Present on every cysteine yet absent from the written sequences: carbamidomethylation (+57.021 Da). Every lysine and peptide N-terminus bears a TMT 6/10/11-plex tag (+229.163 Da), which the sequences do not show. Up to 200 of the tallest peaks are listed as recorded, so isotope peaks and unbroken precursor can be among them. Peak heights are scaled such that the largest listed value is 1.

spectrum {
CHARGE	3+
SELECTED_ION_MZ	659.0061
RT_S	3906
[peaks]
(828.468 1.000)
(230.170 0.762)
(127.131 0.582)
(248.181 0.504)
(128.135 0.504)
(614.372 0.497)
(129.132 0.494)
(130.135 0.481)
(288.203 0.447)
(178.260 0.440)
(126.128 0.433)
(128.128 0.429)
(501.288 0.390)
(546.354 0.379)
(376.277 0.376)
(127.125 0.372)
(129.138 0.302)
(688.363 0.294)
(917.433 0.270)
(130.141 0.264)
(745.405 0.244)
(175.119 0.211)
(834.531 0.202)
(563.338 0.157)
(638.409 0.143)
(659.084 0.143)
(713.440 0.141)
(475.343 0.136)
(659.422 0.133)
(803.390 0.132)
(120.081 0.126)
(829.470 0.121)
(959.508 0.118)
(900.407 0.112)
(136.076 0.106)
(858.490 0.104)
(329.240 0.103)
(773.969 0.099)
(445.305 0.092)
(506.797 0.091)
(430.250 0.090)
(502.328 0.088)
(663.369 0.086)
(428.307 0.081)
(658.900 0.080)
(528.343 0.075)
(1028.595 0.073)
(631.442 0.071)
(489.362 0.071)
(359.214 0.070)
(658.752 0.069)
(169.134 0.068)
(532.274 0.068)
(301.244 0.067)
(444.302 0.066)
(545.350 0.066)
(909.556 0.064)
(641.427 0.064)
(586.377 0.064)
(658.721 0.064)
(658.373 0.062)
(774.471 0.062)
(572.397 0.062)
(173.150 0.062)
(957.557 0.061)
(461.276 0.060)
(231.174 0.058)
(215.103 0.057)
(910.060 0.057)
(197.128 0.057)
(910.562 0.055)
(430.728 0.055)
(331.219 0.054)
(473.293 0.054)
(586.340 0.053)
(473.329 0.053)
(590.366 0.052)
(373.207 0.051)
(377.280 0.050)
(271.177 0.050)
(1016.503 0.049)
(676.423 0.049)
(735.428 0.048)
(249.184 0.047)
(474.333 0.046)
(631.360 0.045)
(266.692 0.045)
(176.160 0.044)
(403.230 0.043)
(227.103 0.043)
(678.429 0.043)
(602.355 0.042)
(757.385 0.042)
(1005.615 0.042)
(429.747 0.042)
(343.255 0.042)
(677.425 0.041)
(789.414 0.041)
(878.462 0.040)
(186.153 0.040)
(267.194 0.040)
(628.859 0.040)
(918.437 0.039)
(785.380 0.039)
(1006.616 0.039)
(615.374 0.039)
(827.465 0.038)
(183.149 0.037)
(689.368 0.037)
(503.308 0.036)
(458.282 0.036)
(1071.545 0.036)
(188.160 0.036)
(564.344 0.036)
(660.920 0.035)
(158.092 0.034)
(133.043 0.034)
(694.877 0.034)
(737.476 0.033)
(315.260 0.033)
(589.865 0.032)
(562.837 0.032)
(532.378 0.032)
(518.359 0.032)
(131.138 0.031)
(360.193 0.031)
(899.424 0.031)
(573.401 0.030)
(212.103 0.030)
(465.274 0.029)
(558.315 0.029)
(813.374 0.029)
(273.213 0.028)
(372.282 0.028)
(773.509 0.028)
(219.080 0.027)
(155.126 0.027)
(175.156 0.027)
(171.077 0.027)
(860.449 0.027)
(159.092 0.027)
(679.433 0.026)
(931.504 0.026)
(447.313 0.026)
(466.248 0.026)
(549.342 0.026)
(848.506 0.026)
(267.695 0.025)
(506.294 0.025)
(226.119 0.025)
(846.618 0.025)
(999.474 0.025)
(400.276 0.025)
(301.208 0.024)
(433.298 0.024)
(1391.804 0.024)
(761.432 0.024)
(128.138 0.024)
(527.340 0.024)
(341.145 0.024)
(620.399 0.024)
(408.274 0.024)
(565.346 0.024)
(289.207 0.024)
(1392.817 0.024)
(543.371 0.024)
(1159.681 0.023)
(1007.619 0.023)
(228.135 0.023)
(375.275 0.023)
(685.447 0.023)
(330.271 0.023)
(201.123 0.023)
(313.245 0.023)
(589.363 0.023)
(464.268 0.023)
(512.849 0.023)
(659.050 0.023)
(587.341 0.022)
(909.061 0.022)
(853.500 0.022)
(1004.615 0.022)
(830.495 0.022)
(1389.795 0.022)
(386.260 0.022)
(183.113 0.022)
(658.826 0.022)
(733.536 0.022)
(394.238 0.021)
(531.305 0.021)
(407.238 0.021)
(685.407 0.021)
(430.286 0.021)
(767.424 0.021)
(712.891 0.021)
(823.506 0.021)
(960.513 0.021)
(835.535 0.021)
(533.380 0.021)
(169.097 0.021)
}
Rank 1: EAALVDMVNDGVEDLR - 99%
Monoisotopic mass: 1973.9931 Da
Mass error: +1.7 ppm
Matched intensity: 52%
Backbone bonds with an ion: 14 of 15
Order not shown by the fragments: G11-V12
Identified fragments: 126.128 is reporter, 127.125 is reporter, 127.131 is reporter, 128.128 is reporter, 128.135 is reporter, 128.138 is reporter, 129.132 is reporter, 129.138 is reporter, 130.135 is reporter, 130.141 is reporter, 131.138 is reporter, 158.092 is y1-NH3+, 175.119 is y1+, 230.170 is cleaved tag, 231.174 is cleaved tag iso1, 271.177 is y2-NH3+, 288.203 is y2+, 289.207 is y2+ iso1, 331.219 is a1+, 359.214 is b1+, 403.230 is y3+, 430.250 is b2+, 473.293 is a3+, 501.288 is b3+, 532.274 is y4+, 586.377 is a4+, 614.372 is b4+, 615.374 is b4+ iso1, 685.447 is a5+, 688.363 is y6+, 689.368 is y6+ iso1, 713.440 is b5+, 785.380 is y7-H2O+, 803.390 is y7+, 828.468 is b6+, 829.470 is b6+ iso1, 899.424 is y8-H2O+, 900.407 is y8-NH3+, 917.433 is y8+, 918.437 is y8+ iso1, 959.508 is b7+, 960.513 is b7+ iso1, 999.474 is y9-NH3+, 1016.503 is y9+
Probable co-eluting peptide: SQNVMAAASIANIVK/3 at m/z 659.05, with 376.277 is y1+, 475.343 is y2+, 658.373 is b4+, 773.509 is y5+, 789.414 is b5+, 860.449 is b6+

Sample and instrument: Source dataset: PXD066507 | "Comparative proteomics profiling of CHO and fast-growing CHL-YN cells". Sample species: Cricetulus griseus. Sample conditions: tmt channels: CHO-K1-IgG cells, CHL-YN-IgG cells, lung tissue (triplicates); fraction: 24. Digestion protease: trypsin. Acquisition details: instrument Orbitrap Fusion Lumos, fragmentation HCD.